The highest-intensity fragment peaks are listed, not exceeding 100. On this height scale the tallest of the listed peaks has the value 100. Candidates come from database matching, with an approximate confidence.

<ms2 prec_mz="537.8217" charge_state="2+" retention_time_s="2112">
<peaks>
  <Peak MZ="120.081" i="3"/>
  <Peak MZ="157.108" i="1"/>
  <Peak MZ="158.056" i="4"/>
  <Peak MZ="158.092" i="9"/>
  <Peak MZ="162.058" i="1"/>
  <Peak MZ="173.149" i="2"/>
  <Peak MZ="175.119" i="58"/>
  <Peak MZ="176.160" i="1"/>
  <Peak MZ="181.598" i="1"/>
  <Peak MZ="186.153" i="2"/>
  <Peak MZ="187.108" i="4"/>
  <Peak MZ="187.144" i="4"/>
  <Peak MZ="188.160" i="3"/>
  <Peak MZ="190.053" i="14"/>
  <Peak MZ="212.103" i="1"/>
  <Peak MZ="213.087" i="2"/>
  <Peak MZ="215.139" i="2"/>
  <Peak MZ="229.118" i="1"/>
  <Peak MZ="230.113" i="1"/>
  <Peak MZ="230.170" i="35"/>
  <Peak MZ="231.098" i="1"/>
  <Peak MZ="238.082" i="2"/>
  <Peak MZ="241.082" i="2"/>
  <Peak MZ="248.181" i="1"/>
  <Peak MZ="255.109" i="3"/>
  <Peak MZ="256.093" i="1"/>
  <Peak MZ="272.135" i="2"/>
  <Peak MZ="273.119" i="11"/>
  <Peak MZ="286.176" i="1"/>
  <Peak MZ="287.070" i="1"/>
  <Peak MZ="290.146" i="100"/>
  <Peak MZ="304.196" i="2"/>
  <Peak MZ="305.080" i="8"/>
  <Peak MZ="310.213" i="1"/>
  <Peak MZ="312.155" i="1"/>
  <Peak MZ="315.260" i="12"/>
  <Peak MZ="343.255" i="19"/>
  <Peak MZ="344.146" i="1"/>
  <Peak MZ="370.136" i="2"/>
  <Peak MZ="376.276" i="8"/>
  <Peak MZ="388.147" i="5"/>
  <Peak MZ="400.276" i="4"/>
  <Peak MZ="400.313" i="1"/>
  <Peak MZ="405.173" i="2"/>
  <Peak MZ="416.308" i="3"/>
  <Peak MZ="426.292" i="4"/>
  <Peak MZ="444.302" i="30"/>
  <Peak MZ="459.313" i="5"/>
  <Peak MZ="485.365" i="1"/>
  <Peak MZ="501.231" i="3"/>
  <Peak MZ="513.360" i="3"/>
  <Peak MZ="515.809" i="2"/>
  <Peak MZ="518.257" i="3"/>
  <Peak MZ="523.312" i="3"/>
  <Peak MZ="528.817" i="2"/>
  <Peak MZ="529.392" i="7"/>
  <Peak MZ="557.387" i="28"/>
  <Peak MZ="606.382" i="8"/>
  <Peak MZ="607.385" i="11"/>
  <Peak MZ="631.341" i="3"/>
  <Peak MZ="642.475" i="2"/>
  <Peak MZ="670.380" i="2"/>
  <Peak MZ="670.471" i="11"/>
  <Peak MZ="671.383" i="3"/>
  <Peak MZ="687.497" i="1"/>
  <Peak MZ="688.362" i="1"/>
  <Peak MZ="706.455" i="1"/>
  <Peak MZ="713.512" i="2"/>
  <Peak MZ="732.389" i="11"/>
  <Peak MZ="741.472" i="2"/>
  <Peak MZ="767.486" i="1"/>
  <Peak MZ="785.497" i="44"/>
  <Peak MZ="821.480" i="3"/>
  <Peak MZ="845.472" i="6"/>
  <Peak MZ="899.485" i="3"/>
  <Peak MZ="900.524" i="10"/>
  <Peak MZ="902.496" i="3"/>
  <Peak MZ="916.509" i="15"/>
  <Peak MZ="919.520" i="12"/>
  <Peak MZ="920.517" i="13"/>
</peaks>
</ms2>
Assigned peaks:
y1 +R	175.119
y2 +D	290.146
y3 +D	405.173
y4 +I	518.257
y5 +I	631.341
b2 +[TMT6plex]-TL	444.302
b3 +I	557.387
b4 +I	670.471
b5 +D	785.497
b6 +D	900.524
y1-H2O	157.108
y1-NH3	158.092
y2-H2O	272.135
y2-NH3	273.119
y3-NH3	388.147
y4-NH3	501.231
b2-H2O	426.292
b5-H2O	767.486
a2	416.308
a3	529.392
a4	642.475
precursor-H2O++	528.817
internal ID	229.118
internal IDD	344.146
whole tag	230.170
Candidate: [TMT6plex]-TLIIDDR, probability 0.65; [TMT6plex]-LTIIDDR, probability 0.30
The order of two neighbouring residues is in doubt.
Observed mass: 1073.629 Da

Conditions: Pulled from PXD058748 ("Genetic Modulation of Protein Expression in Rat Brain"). Sample organism: Rattus norvegicus. Conditions of this sample: material: whole brain. The digesting enzyme was trypsin. Spectra from Orbitrap Fusion, fragmentation method HCD.